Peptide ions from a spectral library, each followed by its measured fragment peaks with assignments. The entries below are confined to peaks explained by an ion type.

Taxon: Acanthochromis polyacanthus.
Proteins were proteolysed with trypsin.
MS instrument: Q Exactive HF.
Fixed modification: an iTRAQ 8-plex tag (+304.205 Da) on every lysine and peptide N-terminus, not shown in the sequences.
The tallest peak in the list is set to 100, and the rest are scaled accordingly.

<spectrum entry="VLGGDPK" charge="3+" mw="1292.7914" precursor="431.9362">
<masses>228.134 230.077 274.688 305.211 343.161 404.279 451.315 517.363 548.371 746.433</masses>
<heights>3 5 16 42 6 81 100 11 29 6</heights>
<ann>"int(LGG)" "int(GGD)" "y(2)++" "tag ion" "int(LGGD)" "b(1)" "y(1)" "b(2)" "y(2)" "b(5)"</ann>
</spectrum>
Reliability: fairly confident

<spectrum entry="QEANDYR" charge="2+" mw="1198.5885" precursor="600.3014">
<masses>112.087 136.075 158.093 175.119 305.211 321.155 338.182 405.276 433.267 562.311 633.341 638.287 747.395 767.325 862.425</masses>
<heights>8 11 11 34 11 9 100 3 14 4 3 4 3 8 15</heights>
<ann>"imm R-NH3" "imm Y" "y(1)-NH3" "y(1)" "tag ion" "y(2)-NH3" "y(2)" "a(1)" "b(1)" "b(2)" "b(3)" "y(5)" "b(4)" "y(6)" "b(5)"</ann>
</spectrum>
Reliability: confident

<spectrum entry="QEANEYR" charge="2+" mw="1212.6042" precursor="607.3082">
<masses>102.056 112.088 136.076 158.093 175.119 244.094 305.211 321.157 338.182 405.278 433.268 562.315 633.352 652.304 747.395 781.353 876.434</masses>
<heights>14 16 35 24 76 6 7 15 100 6 36 20 6 37 16 25 19</heights>
<ann>"imm E" "imm R-NH3" "imm Y" "y(1)-NH3" "y(1)" "int(NE)" "tag ion" "y(2)-NH3" "y(2)" "a(1)" "b(1)" "b(2)" "b(3)" "y(5)" "b(4)" "y(6)" "b(5)"</ann>
</spectrum>
Reliability: confident

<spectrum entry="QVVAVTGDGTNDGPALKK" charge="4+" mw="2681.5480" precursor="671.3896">
<masses>101.071 226.118 274.104 305.211 405.277 433.269 442.311 451.316 498.854 504.345 532.338 582.896 611.408 631.406 702.444 801.514</masses>
<heights>9 6 13 30 8 77 6 77 7 11 100 8 28 65 96 32</heights>
<ann>"imm Q" "int(GPA)" "int(TGD)" "tag ion" "a(1)" "b(1)" "y(2)++" "y(1)" "y(3)++" "a(2)" "b(2)" "y(5)++" "y(6)++" "b(3)" "b(4)" "b(5)"</ann>
</spectrum>
Reliability: fairly confident

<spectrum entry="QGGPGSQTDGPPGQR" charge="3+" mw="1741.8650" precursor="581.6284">
<masses>101.071 175.118 305.209 405.272 433.269 457.250 490.290 547.311 554.304 611.324 701.385 726.348 788.422 827.394</masses>
<heights>23 51 31 33 48 45 26 97 35 100 26 28 15 20</heights>
<ann>"imm Q" "y(1)" "tag ion" "a(1)" "b(1)" "y(4)" "b(2)" "b(3)" "y(5)" "y(6)" "b(5)" "y(7)" "b(6)" "y(8)"</ann>
</spectrum>
Reliability: confident

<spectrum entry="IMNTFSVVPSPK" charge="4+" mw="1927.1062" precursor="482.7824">
<masses>104.053 157.097 159.113 167.082 185.092 187.108 198.088 216.098 217.098 235.108 246.090 274.687 305.210 316.166 334.176 390.300 418.295 451.316 548.367 549.332 635.396 663.376 732.454 746.413 764.423 980.513 1080.571</masses>
<heights>39 51 11 10 28 20 4 9 10 4 5 12 32 14 4 12 100 55 67 22 5 18 20 9 6 15 3</heights>
<ann>"imm M" "int(PS-CO)" "int(SV-CO)" "int(PS-H2O)" "int(PS)" "int(SV)" "int(NT-H2O)" "int(NT)" "int(FS-H2O)" "int(FS)" "int(MN)" "y(2)++" "tag ion" "int(FSV-H2O)" "int(FSV)" "a(1)" "b(1)" "y(1)" "y(2)" "b(2)" "y(3)" "b(3)" "y(4)" "b(4)-H2O" "b(4)" "b(6)-H2O" "b(7)-NH3"</ann>
</spectrum>
Reliability: confident